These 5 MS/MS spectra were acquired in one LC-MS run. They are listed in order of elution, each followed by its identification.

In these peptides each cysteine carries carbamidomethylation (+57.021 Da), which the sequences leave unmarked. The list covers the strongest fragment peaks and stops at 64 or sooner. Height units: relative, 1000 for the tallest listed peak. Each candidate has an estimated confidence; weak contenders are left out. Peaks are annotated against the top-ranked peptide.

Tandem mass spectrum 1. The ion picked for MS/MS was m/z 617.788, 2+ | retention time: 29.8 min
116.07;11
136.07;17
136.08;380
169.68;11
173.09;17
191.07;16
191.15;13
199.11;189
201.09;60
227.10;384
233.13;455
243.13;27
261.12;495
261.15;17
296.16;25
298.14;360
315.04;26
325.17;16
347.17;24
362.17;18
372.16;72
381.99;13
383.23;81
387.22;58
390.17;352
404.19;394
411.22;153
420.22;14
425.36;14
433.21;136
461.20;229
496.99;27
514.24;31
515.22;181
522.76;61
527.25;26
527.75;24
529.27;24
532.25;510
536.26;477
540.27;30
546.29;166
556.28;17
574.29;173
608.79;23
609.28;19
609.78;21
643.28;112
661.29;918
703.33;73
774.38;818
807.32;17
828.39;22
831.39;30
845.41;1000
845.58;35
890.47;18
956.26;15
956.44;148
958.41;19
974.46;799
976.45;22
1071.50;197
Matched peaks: 136.08 -> Y immonium, 173.09 -> internal-EA-28, 191.07 -> y2, 199.11 -> internal-PE-28, 201.09 -> internal-EA, 227.10 -> internal-PE, 233.13 -> a2, 243.13 -> internal-LE, 261.12 -> b2, 298.14 -> internal-PEA, 347.17 -> y3, 362.17 -> a3, 372.16 -> b3-18, 390.17 -> b3, 404.19 -> y4, 411.22 -> internal-PEAL, 433.21 -> a4, 461.20 -> b4, 514.24 -> y5-18, 515.22 -> y5-17, 522.76 -> b9^2, 527.25 -> y10-18^2, 527.75 -> y10-17^2, 532.25 -> y5, 536.26 -> y10^2, 540.27 -> internal-PEALE, 546.29 -> a5, 556.28 -> b5-18, 574.29 -> b5, 608.79 -> precursor-18^2, 609.28 -> precursor-17^2, 609.78 -> precursor-17^2 isotope, 643.28 -> y6-18, 661.29 -> y6, 703.33 -> b6, 774.38 -> y7, 828.39 -> y8-17, 831.39 -> b7, 845.41 -> y8, 956.44 -> y9-18, 974.46 -> y9, 1071.50 -> y10
Leading candidate: YPEALEQGRGD
Posterior probability: 99%
Neutral mass: 1233.561 Da

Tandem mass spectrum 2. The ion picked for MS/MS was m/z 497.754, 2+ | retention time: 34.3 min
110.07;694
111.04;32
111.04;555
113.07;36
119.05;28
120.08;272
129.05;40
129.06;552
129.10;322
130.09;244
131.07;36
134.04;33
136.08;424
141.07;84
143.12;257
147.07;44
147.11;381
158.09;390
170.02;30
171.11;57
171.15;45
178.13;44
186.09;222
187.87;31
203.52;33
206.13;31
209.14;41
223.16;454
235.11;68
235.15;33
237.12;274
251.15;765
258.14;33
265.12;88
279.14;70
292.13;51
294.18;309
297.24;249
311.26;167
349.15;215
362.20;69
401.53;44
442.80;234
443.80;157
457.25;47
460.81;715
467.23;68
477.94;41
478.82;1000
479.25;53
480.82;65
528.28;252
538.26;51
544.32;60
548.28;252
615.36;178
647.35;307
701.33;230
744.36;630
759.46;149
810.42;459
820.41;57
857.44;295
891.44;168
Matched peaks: 110.07 -> H immonium, 120.08 -> F immonium, 129.10 -> y1-18, 130.09 -> y1-17, 136.08 -> Y immonium, 147.11 -> y1, 223.16 -> a2, 251.15 -> b2, 294.18 -> y2, 457.25 -> y3, 467.23 -> b4, 528.28 -> y4, 538.26 -> b5, 701.33 -> b6, 744.36 -> y6, 857.44 -> y7
Leading candidate: HLTDAYFK
Posterior probability: 90%
Neutral mass: 993.493 Da

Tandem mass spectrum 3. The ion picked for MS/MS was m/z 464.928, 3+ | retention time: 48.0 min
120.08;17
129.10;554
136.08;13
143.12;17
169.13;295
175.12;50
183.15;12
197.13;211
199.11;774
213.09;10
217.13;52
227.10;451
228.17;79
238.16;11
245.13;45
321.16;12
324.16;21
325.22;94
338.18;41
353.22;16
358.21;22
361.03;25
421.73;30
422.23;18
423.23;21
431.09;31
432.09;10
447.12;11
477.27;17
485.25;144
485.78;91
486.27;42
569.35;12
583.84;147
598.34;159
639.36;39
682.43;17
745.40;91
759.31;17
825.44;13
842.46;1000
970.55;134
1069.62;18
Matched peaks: 120.08 -> F immonium, 136.08 -> Y immonium, 169.13 -> internal-PV-28, 175.12 -> y1, 197.13 -> internal-PV, 199.11 -> a2, 217.13 -> internal-PF-28, 227.10 -> b2, 228.17 -> internal-VK, 245.13 -> internal-PF, 321.16 -> y2-17, 324.16 -> b3, 325.22 -> internal-PVK, 338.18 -> y2, 358.21 -> internal-PFL, 421.73 -> y6^2, 423.23 -> b4, 485.25 -> y3, 485.78 -> y7^2, 569.35 -> internal-PVKPF, 583.84 -> y9^2, 598.34 -> y4, 639.36 -> y10-18^2, 682.43 -> internal-PVKPFL, 745.40 -> y5, 825.44 -> y6-17, 842.46 -> y6, 970.55 -> y7, 1069.62 -> y8
Leading candidate: PEPVKPFLFYR
Posterior probability: 99%
Neutral mass: 1391.762 Da

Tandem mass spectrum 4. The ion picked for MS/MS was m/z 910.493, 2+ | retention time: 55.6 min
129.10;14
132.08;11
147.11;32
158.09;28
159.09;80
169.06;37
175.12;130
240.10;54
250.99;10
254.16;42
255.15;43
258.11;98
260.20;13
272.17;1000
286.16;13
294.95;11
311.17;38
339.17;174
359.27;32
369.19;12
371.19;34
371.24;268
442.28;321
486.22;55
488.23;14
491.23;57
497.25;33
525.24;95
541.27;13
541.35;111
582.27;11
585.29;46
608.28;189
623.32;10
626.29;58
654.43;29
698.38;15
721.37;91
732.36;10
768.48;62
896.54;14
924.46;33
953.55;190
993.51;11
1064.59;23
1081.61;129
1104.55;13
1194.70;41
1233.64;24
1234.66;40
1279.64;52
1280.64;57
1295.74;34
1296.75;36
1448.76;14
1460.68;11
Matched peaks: 158.09 -> y1-17, 159.09 -> W immonium, 175.12 -> y1, 240.10 -> b2, 254.16 -> y2-18, 255.15 -> y2-17, 272.17 -> y2, 286.16 -> internal-VW, 311.17 -> a3, 339.17 -> b3, 371.24 -> y3, 442.28 -> y4, 497.25 -> a4, 525.24 -> b4, 541.35 -> y5, 608.28 -> b5-18, 626.29 -> b5, 654.43 -> y6, 721.37 -> b6-18, 768.48 -> y7, 896.54 -> y8, 924.46 -> b8, 953.55 -> y9, 1064.59 -> y10-17, 1081.61 -> y10, 1194.70 -> y11, 1279.64 -> b11, 1280.64 -> b11 isotope, 1295.74 -> y12, 1296.75 -> y12 isotope
Leading candidate: (pyro)-QQVWTLQGQNLVAVPR
Posterior probability: 99%
Neutral mass: 1818.971 Da

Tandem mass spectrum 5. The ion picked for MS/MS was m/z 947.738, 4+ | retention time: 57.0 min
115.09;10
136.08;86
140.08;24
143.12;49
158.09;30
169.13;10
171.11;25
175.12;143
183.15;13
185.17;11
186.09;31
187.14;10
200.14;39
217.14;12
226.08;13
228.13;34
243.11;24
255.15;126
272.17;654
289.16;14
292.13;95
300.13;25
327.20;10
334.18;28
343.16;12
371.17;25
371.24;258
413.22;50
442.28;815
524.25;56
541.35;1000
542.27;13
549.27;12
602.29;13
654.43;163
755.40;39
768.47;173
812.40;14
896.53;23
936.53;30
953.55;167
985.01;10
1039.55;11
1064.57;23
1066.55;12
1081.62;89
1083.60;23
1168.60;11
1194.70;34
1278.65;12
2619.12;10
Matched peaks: 136.08 -> Y immonium, 143.12 -> internal-VA-28, 158.09 -> y1-17, 171.11 -> internal-VA, 175.12 -> y1, 186.09 -> internal-QG, 200.14 -> internal-IN-28, 228.13 -> internal-IN, 243.11 -> internal-NQ, 255.15 -> y2-17, 272.17 -> y2, 292.13 -> internal-YQ, 300.13 -> internal-GQN, 327.20 -> internal-NLV, 343.16 -> internal-IND, 371.17 -> internal-NQQ, 371.24 -> y3, 413.22 -> internal-GQNL, 442.28 -> y4, 541.35 -> y5, 654.43 -> y6, 768.47 -> y7, 896.53 -> y8, 936.53 -> y9-17, 953.55 -> y9, 1081.62 -> y10, 1194.70 -> y11
Leading candidate: VYQSM(ox)CKPITGTINDLNQQVWTLQGQNLVAVPR
Posterior probability: 90%
Neutral mass: 3786.923 Da

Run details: Sample source (organism): Homo sapiens. Ions fragmented via HCD.